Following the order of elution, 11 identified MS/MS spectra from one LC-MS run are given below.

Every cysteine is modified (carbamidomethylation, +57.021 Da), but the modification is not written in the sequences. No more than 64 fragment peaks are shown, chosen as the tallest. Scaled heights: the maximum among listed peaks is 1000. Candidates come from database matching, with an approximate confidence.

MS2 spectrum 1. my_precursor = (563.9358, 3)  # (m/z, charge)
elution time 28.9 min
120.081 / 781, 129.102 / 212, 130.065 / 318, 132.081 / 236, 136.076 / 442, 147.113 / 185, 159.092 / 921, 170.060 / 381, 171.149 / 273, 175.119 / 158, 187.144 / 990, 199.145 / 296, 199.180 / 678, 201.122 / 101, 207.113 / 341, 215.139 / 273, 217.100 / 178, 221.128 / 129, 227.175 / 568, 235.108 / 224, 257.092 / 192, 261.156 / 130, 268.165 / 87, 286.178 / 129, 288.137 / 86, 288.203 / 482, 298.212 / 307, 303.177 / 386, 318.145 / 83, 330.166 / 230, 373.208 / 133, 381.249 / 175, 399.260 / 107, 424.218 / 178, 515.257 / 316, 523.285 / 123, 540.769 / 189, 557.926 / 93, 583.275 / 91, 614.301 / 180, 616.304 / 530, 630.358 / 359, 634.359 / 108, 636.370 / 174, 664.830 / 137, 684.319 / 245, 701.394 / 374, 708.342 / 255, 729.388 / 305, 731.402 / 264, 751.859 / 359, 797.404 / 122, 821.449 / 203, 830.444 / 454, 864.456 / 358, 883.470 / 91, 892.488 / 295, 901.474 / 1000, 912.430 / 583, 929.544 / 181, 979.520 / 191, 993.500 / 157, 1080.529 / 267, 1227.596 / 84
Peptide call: WSSTFSEYATRPEK selected as M+1
Assignment confidence: confident, 99%
Cleavages seen: 11 of 13
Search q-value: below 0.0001
Annotation:
m/z 147.113: y1
m/z 373.208: y3
m/z 630.358: y5
m/z 701.394: y6
m/z 864.456: y7
m/z 993.500: y8
m/z 1080.529: y9
m/z 540.769: y9++
m/z 1227.596: y10
m/z 614.301: y10++
m/z 664.830: y11++
m/z 708.342: y12++
m/z 751.859: y13++
m/z 129.102: y1-H2O
m/z 424.218: y7-NH3++
m/z 557.926: precursor-NH3+++
m/z 120.081: F immonium
m/z 136.076: Y immonium
m/z 159.092: W immonium

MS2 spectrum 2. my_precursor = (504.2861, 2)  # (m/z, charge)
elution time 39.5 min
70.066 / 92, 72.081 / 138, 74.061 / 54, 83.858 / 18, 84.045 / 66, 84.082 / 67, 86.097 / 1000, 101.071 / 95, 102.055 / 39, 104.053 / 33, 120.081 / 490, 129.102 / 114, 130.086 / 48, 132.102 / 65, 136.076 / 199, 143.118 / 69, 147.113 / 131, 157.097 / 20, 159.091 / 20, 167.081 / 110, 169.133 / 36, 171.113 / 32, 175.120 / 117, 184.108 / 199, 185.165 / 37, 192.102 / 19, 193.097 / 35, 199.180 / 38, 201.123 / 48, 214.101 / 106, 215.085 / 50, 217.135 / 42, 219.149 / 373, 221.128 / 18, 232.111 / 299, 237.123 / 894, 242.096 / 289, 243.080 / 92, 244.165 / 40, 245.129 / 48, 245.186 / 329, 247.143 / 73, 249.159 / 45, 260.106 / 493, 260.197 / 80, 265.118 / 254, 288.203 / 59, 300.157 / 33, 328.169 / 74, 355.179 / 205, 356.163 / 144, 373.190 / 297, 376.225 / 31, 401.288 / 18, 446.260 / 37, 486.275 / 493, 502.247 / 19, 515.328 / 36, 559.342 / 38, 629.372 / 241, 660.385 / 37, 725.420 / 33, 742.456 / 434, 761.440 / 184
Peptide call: TYLNNLLR selected as M+1
Assignment confidence: probable, 90%
Cleavages seen: 6 of 7
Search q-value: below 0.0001
Annotation:
m/z 175.120: y1
m/z 288.203: y2
m/z 401.288: y3
m/z 515.328: y4
m/z 629.372: y5
m/z 742.456: y6
m/z 265.118: b2
m/z 74.061: a1
m/z 237.123: a2
m/z 86.097: L/I immonium
m/z 136.076: Y immonium

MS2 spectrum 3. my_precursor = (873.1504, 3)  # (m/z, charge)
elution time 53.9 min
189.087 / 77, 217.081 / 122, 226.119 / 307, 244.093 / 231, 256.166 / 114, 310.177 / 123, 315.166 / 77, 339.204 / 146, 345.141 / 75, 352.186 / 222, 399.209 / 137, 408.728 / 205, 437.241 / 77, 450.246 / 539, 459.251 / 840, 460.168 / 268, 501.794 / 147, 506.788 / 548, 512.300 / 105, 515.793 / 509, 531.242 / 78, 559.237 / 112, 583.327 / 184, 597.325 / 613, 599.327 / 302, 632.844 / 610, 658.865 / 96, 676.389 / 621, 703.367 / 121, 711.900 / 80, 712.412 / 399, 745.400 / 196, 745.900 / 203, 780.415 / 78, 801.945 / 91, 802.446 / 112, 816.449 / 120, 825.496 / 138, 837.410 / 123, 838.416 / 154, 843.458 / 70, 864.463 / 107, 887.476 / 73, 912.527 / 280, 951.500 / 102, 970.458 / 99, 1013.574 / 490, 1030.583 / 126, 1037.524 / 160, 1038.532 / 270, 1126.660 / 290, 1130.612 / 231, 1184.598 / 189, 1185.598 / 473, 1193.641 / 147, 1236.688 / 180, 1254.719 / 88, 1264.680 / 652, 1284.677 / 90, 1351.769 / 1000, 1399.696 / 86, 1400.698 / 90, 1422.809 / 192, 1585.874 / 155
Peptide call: RPQSPHLTIYAPQLTSLLSISHR selected as M+2
Assignment confidence: confident, 99%
Cleavages seen: 15 of 22
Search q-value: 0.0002
Annotation:
m/z 399.209: y3
m/z 512.300: y4
m/z 599.327: y5
m/z 712.412: y6
m/z 825.496: y7
m/z 912.527: y8
m/z 1013.574: y9
m/z 1126.660: y10
m/z 1254.719: y11
m/z 1351.769: y12
m/z 676.389: y12++
m/z 1422.809: y13
m/z 1585.874: y14
m/z 703.367: b6
m/z 352.186: b6++
m/z 816.449: b7
m/z 408.728: b7++
m/z 459.251: b8++
m/z 1030.583: b9
m/z 515.793: b9++
m/z 1193.641: b10
m/z 597.325: b10++
m/z 1264.680: b11
m/z 632.844: b11++
m/z 745.400: b13++
m/z 801.945: b14++
m/z 450.246: b8-H2O++
m/z 506.788: b9-H2O++
m/z 843.458: b15-H2O++
m/z 887.476: b16-NH3++
m/z 1236.688: a11
m/z 189.087: internal TS
m/z 226.119: internal PQ
m/z 339.204: internal PQL
m/z 745.900: b13++ isotope
m/z 802.446: b14++ isotope

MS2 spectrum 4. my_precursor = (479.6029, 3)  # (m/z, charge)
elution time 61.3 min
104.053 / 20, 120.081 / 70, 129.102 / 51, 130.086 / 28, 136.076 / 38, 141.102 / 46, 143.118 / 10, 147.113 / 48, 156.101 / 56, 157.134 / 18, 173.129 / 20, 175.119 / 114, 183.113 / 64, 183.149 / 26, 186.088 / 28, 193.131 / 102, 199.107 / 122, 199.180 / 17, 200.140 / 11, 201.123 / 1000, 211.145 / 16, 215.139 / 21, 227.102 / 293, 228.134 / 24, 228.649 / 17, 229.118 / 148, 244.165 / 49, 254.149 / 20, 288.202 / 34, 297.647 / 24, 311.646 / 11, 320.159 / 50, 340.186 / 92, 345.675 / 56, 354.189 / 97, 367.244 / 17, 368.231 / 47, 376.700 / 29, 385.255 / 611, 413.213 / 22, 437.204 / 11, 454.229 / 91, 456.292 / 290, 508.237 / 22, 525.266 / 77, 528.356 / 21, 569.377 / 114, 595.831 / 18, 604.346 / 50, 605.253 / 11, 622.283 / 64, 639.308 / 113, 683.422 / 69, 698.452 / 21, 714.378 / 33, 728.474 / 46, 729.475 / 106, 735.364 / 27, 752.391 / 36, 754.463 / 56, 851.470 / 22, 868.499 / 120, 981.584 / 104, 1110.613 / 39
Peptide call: DIPEINANLAPIR selected as M+1
Assignment confidence: confident, 99%
Cleavages seen: 10 of 12
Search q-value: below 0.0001
Annotation:
m/z 175.119: y1
m/z 288.202: y2
m/z 385.255: y3
m/z 193.131: y3++
m/z 456.292: y4
m/z 228.649: y4++
m/z 569.377: y5
m/z 683.422: y6
m/z 754.463: y7
m/z 868.499: y8
m/z 981.584: y9
m/z 604.346: y11++
m/z 229.118: b2
m/z 367.244: y3-H2O
m/z 368.231: y3-NH3
m/z 851.470: y8-NH3
m/z 595.831: y11-NH3++
m/z 437.204: b4-H2O
m/z 735.364: b7-H2O
m/z 201.123: a2
m/z 183.149: internal IP-CO
m/z 186.088: internal NA
m/z 199.107: internal PE-CO
m/z 200.140: internal IN-CO
m/z 211.145: internal IP
m/z 227.102: internal PE
m/z 228.134: internal IN
m/z 340.186: internal IPE
m/z 413.213: internal INAN
m/z 454.229: internal PEIN
m/z 525.266: internal PEINA
m/z 639.308: internal PEINAN

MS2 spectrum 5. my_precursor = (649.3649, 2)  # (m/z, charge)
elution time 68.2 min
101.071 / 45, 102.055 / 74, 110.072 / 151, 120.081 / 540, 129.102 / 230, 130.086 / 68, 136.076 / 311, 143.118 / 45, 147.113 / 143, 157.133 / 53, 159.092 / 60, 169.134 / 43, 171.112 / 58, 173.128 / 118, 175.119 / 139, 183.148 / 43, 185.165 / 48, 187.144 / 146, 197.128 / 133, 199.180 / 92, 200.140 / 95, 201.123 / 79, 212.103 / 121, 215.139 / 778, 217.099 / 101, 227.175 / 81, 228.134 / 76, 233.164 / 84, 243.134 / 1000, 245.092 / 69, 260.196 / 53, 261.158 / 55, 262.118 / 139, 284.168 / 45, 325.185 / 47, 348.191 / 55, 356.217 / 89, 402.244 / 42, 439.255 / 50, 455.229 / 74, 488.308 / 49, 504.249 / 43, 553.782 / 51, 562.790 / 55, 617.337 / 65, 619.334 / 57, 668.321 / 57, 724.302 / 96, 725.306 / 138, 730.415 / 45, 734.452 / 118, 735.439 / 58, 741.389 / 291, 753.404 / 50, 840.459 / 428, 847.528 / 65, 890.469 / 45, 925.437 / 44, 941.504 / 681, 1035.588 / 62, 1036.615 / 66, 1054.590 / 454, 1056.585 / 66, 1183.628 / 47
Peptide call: FNSTLFVDIIK selected as M+1
Assignment confidence: probable, 90%
Cleavages seen: 5 of 10
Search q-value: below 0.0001
Annotation:
m/z 147.113: y1
m/z 260.196: y2
m/z 488.308: y4
m/z 847.528: y7
m/z 262.118: b2
m/z 129.102: y1-H2O
m/z 130.086: y1-NH3
m/z 245.092: b2-NH3
m/z 120.081: F immonium

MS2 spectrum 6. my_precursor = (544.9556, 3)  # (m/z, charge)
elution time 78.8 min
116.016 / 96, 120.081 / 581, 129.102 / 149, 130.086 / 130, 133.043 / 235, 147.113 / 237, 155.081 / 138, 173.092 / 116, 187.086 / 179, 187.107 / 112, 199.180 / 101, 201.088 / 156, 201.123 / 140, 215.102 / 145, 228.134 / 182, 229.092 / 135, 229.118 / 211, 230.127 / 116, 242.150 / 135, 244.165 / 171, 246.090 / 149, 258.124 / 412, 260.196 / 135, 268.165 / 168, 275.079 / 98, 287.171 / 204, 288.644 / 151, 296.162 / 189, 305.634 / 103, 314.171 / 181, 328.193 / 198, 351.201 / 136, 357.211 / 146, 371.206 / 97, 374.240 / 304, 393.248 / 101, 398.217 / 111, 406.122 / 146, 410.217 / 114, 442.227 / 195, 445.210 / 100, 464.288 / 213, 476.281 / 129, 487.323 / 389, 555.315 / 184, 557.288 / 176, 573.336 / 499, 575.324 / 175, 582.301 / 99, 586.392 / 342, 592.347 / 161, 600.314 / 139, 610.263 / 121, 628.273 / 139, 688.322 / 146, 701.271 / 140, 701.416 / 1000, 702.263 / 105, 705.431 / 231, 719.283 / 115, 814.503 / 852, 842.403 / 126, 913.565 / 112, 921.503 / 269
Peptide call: EAIMNCVIDVLNLK selected as M+1
Assignment confidence: confident, 99%
Cleavages seen: 11 of 13
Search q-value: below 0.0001
Annotation:
m/z 147.113: y1
m/z 260.196: y2
m/z 374.240: y3
m/z 487.323: y4
m/z 244.165: y4++
m/z 586.392: y5
m/z 701.416: y6
m/z 814.503: y7
m/z 913.565: y8
m/z 201.088: b2
m/z 314.171: b3
m/z 445.210: b4
m/z 719.283: b6
m/z 129.102: y1-H2O
m/z 130.086: y1-NH3
m/z 357.211: y3-NH3
m/z 296.162: b3-H2O
m/z 701.271: b6-H2O
m/z 702.263: b6-NH3
m/z 173.092: a2
m/z 406.122: internal MNC
m/z 442.227: internal DVLN
m/z 133.043: C(cam) immonium

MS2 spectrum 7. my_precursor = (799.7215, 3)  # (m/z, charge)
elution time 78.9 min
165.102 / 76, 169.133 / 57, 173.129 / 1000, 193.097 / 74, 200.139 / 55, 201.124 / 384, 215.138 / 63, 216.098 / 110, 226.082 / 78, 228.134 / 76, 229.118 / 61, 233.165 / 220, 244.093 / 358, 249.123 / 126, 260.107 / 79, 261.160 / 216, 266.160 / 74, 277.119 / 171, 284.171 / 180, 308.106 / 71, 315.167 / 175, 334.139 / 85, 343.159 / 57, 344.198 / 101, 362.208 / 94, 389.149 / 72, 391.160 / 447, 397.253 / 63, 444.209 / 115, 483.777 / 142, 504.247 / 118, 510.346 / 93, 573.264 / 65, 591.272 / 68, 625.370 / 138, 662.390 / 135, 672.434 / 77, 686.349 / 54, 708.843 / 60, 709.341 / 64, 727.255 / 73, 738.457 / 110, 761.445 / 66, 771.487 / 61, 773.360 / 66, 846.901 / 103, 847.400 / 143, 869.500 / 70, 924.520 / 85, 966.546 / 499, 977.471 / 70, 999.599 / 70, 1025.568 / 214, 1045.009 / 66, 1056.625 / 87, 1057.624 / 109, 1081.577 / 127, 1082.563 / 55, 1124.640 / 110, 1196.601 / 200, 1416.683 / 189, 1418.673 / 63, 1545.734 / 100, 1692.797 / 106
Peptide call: TVNEFIFEGYDDPMLDLLHK selected as M+1
Assignment confidence: confident, 99%
Cleavages seen: 16 of 19
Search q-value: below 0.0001
Annotation:
m/z 284.171: y2
m/z 397.253: y3
m/z 510.346: y4
m/z 625.370: y5
m/z 738.457: y6
m/z 869.500: y7
m/z 966.546: y8
m/z 483.777: y8++
m/z 1081.577: y9
m/z 1196.601: y10
m/z 1416.683: y12
m/z 708.843: y12++
m/z 1545.734: y13
m/z 773.360: y13++
m/z 1692.797: y14
m/z 846.901: y14++
m/z 201.124: b2
m/z 315.167: b3
m/z 444.209: b4
m/z 591.272: b5
m/z 266.160: y2-H2O
m/z 573.264: b5-H2O
m/z 686.349: b6-H2O
m/z 173.129: a2
m/z 216.098: internal NE-CO
m/z 226.082: internal NE-H2O
m/z 229.118: internal LD
m/z 233.165: internal FI-CO
m/z 244.093: internal NE
m/z 249.123: internal EF-CO
m/z 261.160: internal FI
m/z 277.119: internal EF
m/z 334.139: internal FEG
m/z 391.160: internal NEF
m/z 504.247: internal NEFI
m/z 709.341: y12++ isotope
m/z 847.400: y14++ isotope

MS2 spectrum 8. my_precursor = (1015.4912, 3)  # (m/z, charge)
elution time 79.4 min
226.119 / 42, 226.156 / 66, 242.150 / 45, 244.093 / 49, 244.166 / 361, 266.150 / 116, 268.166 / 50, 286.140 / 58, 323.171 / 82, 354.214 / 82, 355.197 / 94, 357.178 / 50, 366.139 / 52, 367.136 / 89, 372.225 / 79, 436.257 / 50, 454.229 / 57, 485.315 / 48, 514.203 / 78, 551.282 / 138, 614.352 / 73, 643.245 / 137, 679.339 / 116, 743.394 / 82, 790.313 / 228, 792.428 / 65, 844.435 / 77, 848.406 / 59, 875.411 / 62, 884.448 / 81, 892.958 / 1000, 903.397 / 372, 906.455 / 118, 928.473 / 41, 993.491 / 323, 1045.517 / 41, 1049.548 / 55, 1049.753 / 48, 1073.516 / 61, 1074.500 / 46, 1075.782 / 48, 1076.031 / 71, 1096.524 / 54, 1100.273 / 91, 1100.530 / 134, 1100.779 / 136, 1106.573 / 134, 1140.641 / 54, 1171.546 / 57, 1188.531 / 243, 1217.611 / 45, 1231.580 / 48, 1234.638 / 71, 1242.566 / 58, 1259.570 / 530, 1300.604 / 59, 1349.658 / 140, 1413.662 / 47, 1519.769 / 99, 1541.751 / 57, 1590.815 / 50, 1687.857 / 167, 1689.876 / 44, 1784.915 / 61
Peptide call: DNHFEFLLGDAPPAGLDQLSYEEIQPK selected as M+1
Assignment confidence: confident, 99%
Cleavages seen: 21 of 26
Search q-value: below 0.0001
Annotation:
m/z 244.166: y2
m/z 372.225: y3
m/z 485.315: y4
m/z 614.352: y5
m/z 743.394: y6
m/z 906.455: y7
m/z 993.491: y8
m/z 1106.573: y9
m/z 1234.638: y10
m/z 1349.658: y11
m/z 1519.769: y13
m/z 1590.815: y14
m/z 1687.857: y15
m/z 844.435: y15++
m/z 1784.915: y16
m/z 892.958: y16++
m/z 928.473: y17++
m/z 367.136: b3
m/z 514.203: b4
m/z 643.245: b5
m/z 790.313: b6
m/z 903.397: b7
m/z 1073.516: b9
m/z 1188.531: b10
m/z 1259.570: b11
m/z 226.156: y2-H2O
m/z 354.214: y3-H2O
m/z 355.197: y3-NH3
m/z 1217.611: y10-NH3
m/z 884.448: y16-NH3++
m/z 875.411: a7
m/z 1045.517: a9
m/z 1231.580: a11
m/z 226.119: internal QP
m/z 242.150: internal QL
m/z 244.093: internal DQ
m/z 266.150: internal APP
m/z 286.140: internal LGD
m/z 323.171: internal PPAG
m/z 357.178: internal LDQ
m/z 436.257: internal PPAGL
m/z 454.229: internal PAGLD
m/z 551.282: internal PPAGLD

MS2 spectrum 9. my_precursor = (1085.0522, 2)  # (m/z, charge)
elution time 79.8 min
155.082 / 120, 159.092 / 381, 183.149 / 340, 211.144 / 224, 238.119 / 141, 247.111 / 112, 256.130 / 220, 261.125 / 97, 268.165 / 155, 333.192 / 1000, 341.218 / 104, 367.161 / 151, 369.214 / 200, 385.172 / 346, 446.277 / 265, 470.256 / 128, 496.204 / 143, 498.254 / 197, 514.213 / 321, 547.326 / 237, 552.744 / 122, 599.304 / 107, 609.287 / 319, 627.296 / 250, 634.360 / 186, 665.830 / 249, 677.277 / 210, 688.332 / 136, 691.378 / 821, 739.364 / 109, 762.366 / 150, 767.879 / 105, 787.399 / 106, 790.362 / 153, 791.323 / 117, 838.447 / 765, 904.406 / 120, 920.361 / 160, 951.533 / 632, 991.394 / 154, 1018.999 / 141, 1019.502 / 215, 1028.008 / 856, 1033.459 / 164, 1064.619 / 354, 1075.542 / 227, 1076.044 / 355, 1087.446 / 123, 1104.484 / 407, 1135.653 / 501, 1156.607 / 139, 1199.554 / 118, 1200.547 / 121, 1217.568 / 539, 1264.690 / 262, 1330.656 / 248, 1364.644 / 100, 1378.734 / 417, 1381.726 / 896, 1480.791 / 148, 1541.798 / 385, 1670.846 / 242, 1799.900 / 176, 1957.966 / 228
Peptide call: LPGTEEYNEALLFGSTLWK selected as M+1
Assignment confidence: confident, 99%
Cleavages seen: 17 of 18
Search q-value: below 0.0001
Annotation:
m/z 333.192: y2
m/z 446.277: y3
m/z 547.326: y4
m/z 634.360: y5
m/z 691.378: y6
m/z 838.447: y7
m/z 951.533: y8
m/z 1064.619: y9
m/z 1135.653: y10
m/z 1264.690: y11
m/z 1378.734: y12
m/z 1541.798: y13
m/z 1670.846: y14
m/z 1799.900: y15
m/z 1957.966: y17
m/z 1028.008: y18++
m/z 211.144: b2
m/z 268.165: b3
m/z 369.214: b4
m/z 498.254: b5
m/z 627.296: b6
m/z 790.362: b7
m/z 904.406: b8
m/z 1033.459: b9
m/z 1104.484: b10
m/z 1217.568: b11
m/z 1330.656: b12
m/z 1018.999: y18-H2O++
m/z 1019.502: y18-NH3++
m/z 609.287: b6-H2O
m/z 1087.446: b10-NH3
m/z 1199.554: b11-H2O
m/z 1200.547: b11-NH3
m/z 183.149: a2
m/z 341.218: a4
m/z 599.304: a6
m/z 762.366: a7
m/z 1075.542: precursor-H2O++
m/z 1076.044: precursor-NH3++
m/z 155.082: internal PG
m/z 238.119: internal PGT-H2O
m/z 256.130: internal PGT
m/z 385.172: internal PGTE
m/z 514.213: internal PGTEE
m/z 677.277: internal PGTEEY
m/z 159.092: W immonium

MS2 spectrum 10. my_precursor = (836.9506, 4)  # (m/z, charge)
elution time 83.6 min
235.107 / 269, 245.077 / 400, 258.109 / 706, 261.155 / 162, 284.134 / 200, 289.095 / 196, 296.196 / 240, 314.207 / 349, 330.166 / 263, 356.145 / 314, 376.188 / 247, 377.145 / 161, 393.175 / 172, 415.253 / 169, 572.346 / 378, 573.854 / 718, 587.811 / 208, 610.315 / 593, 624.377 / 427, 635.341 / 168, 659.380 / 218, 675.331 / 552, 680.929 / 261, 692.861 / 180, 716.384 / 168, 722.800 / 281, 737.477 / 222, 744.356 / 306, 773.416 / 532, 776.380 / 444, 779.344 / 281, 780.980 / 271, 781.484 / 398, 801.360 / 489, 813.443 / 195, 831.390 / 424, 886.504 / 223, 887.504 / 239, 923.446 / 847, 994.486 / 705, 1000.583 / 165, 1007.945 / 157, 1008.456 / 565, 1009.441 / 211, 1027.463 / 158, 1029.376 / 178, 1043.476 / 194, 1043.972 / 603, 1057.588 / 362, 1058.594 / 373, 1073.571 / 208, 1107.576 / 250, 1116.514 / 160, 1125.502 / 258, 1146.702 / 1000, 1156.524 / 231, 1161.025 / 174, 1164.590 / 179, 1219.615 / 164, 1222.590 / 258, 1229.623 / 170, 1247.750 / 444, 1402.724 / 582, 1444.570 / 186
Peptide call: DEIGKEEPEECQILLSLITPLAQAHGLLVK selected as M+1
Assignment confidence: probable, 90%
Cleavages seen: 10 of 29
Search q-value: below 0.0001
Annotation:
m/z 737.477: y7
m/z 1146.702: y11
m/z 573.854: y11++
m/z 1247.750: y12
m/z 624.377: y12++
m/z 680.929: y13++
m/z 780.980: y15++
m/z 245.077: b2
m/z 801.360: b7
m/z 1027.463: b9
m/z 722.800: b12++
m/z 779.344: b13++
m/z 1009.441: b9-H2O
m/z 330.166: a3
m/z 296.196: internal LLS-H2O
m/z 314.207: internal LLS
m/z 356.145: internal EEP
m/z 415.253: internal SLIT
m/z 781.484: y15++ isotope

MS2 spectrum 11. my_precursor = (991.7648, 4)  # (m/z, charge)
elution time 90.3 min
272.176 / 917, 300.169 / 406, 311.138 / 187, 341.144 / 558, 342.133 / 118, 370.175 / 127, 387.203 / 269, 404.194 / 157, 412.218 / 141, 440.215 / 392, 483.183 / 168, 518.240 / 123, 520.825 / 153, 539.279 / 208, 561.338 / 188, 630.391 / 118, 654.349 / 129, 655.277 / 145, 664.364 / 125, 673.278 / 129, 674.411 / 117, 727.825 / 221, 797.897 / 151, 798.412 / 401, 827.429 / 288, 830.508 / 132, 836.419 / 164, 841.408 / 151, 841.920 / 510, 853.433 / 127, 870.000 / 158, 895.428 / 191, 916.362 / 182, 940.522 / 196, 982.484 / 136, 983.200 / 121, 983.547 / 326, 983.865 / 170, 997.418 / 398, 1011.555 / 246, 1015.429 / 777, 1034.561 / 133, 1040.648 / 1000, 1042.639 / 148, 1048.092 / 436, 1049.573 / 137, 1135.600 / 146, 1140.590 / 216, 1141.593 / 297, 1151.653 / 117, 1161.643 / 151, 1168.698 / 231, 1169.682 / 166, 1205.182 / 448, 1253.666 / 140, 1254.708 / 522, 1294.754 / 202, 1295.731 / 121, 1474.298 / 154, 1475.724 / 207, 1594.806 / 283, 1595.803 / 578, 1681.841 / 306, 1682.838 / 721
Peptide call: EAQGDATENVPENVVSNIENLTQDLLQPLTVNQIKK selected as M+2
Assignment confidence: probable, 90%
Cleavages seen: 12 of 35
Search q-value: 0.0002
Annotation:
m/z 630.391: y5
m/z 830.508: y7
m/z 1040.648: y9
m/z 520.825: y9++
m/z 1168.698: y10
m/z 870.000: y15++
m/z 1048.092: y18++
m/z 1161.643: y20++
m/z 1205.182: y21++
m/z 1254.708: y22++
m/z 1474.298: y26++
m/z 983.200: y26+++
m/z 673.278: b7
m/z 916.362: b9
m/z 1015.429: b10
m/z 1295.731: y23-NH3++
m/z 311.138: b3-H2O
m/z 483.183: b5-H2O
m/z 655.277: b7-H2O
m/z 997.418: b10-H2O
m/z 341.144: internal PEN
m/z 440.215: internal ENVP
m/z 539.279: internal PENVV

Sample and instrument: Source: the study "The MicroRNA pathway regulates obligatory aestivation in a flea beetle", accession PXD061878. The sample was sourced from Psylliodes chrysocephalus. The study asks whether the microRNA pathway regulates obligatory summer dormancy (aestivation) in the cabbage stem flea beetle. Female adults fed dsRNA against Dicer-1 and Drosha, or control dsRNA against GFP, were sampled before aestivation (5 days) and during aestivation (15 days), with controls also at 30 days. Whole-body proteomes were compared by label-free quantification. The sample was digested using trypsin. Instrument and fragmentation method: Q Exactive, HCD.